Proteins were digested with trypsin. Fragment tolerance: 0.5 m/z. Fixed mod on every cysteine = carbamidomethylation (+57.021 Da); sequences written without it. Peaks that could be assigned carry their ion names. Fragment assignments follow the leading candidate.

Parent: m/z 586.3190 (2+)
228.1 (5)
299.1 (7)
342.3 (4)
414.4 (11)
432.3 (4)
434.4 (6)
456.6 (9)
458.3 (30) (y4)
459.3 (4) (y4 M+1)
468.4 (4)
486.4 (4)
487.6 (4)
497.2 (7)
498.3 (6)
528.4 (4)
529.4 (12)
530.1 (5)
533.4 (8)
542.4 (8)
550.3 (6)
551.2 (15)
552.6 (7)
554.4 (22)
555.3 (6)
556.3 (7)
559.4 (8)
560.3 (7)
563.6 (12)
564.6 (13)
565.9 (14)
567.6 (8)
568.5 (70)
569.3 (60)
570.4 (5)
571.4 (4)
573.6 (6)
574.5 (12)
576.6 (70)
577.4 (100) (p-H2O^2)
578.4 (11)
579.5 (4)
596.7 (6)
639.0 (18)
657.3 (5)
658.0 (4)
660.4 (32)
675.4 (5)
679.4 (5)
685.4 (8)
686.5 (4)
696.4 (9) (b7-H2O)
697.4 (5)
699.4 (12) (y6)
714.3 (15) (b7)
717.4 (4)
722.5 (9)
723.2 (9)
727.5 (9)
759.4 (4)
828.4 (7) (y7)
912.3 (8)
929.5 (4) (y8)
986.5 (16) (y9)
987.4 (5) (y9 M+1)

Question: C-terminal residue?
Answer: Residue: lysine (K).

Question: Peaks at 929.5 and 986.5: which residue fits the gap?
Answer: The gap is 57.0, which matches glycine (G), residue mass 57.0.

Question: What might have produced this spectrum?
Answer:
  GQGTELQPLTK (prob. 0.99)